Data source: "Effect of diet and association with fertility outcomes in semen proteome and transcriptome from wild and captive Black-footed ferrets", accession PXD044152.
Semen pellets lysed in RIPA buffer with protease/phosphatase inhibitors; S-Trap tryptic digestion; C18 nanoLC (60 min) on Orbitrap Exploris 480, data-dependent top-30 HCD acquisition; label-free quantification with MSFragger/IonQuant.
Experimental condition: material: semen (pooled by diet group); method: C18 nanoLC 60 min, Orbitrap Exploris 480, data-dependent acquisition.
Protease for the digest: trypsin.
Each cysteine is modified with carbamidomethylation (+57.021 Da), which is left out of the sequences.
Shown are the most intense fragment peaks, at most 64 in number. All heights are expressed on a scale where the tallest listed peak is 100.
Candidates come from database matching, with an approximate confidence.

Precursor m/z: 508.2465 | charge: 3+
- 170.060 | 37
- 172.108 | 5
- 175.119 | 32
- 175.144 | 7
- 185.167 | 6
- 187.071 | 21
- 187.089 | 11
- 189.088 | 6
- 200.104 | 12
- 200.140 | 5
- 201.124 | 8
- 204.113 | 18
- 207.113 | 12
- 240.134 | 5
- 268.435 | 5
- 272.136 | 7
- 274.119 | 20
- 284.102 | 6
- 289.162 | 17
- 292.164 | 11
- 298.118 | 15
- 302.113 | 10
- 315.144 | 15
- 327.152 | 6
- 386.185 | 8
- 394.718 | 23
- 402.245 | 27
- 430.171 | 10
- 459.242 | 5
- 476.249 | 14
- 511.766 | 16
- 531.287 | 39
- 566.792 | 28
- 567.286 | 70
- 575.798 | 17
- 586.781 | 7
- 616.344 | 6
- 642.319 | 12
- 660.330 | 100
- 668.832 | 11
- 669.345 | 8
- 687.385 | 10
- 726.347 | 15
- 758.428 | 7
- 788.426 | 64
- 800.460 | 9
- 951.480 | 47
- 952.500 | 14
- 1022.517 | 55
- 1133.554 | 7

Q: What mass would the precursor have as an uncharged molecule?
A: Neutral mass = 3 × (m/z − 1.00728) = 1521.718 Da.

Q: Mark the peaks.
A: 175.119 [y1 +R], 289.162 [y2 +N], 402.245 [y3 +I], 531.287 [y4 +E], 660.330 [y5 +E], 788.426 [y6 +K], 394.718 [y6++], 951.480 [y7 +Y], 476.249 [y7++], 1022.517 [y8 +A], 511.766 [y8++], 575.798 [y9++ +Q], 668.832 [y10++ +W], 726.347 [y11++ +D], 187.071 [b2 +AD], 272.136 [y2-NH3], 642.319 [y5-H2O], 1133.554 [y9-NH3], 566.792 [y9-H2O++], 567.286 [y9-NH3++], 172.108 [QA-CO internal], 200.104 [QA internal], 274.119 [DW-CO internal], 292.164 [YK internal], 302.113 [DW internal], 315.144 [WQ internal], 430.171 [DWQ internal]

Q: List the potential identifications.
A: ADWQAYKEEINR
Confidence: high, 99%